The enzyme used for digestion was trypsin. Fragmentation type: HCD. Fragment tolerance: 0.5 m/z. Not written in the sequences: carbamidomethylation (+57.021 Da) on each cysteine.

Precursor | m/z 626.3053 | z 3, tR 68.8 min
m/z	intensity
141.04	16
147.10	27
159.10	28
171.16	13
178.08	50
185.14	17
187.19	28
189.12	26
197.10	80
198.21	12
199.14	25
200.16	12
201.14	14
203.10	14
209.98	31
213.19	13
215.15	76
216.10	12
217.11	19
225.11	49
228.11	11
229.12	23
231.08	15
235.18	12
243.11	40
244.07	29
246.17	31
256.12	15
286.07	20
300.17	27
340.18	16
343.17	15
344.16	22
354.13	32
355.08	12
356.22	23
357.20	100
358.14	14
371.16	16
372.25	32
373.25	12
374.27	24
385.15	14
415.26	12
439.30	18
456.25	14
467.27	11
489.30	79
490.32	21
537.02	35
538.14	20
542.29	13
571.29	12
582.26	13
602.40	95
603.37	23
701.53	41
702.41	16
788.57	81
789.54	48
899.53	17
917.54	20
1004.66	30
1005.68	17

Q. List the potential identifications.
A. ELEIDDSASESVLDQVK, near certain

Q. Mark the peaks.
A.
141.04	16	unassigned
147.10	27	y1+
159.10	28	unassigned
171.16	13	unassigned
178.08	50	unassigned
185.14	17	unassigned
187.19	28	unassigned
189.12	26	unassigned
197.10	80	unassigned
198.21	12	unassigned
199.14	25	unassigned
200.16	12	unassigned
201.14	14	unassigned
203.10	14	unassigned
209.98	31	unassigned
213.19	13	unassigned
215.15	76	a2+
216.10	12	unassigned
217.11	19	unassigned
225.11	49	b2-H2O+
228.11	11	y2-H2O+
229.12	23	unassigned
231.08	15	unassigned
235.18	12	unassigned
243.11	40	b2+
244.07	29	unassigned
246.17	31	y2+
256.12	15	unassigned
286.07	20	unassigned
300.17	27	unassigned
340.18	16	unassigned
343.17	15	unassigned
344.16	22	a3+
354.13	32	b3-H2O+
355.08	12	unassigned
356.22	23	y3-H2O+
357.20	100	unassigned
358.14	14	unassigned
371.16	16	unassigned
372.25	32	b3+
373.25	12	b3+ isotope
374.27	24	y3+
385.15	14	unassigned
415.26	12	unassigned
439.30	18	unassigned
456.25	14	unassigned
467.27	11	b4-H2O+
489.30	79	y4+
490.32	21	y4+ isotope
537.02	35	unassigned
538.14	20	unassigned
542.29	13	unassigned
571.29	12	unassigned
582.26	13	b5-H2O+ or y11++
602.40	95	y5+
603.37	23	y5+ isotope
701.53	41	y6+
702.41	16	y6+ isotope
788.57	81	y7+
789.54	48	y7+ isotope
899.53	17	unassigned
917.54	20	y8+
1004.66	30	y9+
1005.68	17	y9+ isotope

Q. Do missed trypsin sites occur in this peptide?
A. Missed sites: 0.

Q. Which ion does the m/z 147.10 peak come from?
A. At m/z 147.10 the ion is y1+, which denotes the last residue (K), charge 1+.

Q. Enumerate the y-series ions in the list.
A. y1, y2, y3, y4, y5, y6, y7, y8 and y9.

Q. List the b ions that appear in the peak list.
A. b2 and b3.